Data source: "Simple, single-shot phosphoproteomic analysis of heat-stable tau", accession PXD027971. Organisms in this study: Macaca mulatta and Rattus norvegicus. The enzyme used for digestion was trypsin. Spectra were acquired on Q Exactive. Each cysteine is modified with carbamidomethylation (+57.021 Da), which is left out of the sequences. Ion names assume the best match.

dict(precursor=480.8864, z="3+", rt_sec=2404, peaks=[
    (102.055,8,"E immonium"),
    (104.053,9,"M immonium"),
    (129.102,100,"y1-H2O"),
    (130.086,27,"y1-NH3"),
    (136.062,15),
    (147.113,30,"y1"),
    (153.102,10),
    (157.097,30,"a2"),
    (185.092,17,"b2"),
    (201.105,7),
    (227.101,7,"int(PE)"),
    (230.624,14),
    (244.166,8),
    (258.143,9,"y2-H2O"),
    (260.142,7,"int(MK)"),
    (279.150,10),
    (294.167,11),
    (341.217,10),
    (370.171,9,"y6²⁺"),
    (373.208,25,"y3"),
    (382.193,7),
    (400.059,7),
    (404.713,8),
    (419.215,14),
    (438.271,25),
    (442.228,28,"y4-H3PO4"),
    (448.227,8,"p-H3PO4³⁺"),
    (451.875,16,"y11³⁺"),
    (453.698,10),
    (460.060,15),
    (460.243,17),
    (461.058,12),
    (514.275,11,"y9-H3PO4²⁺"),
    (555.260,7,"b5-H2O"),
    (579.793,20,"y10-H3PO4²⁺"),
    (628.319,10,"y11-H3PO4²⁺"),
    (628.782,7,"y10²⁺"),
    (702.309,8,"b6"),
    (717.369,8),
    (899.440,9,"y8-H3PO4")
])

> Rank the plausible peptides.
1. SPMKEEAKS(+79.97)PEK (confidence 99%)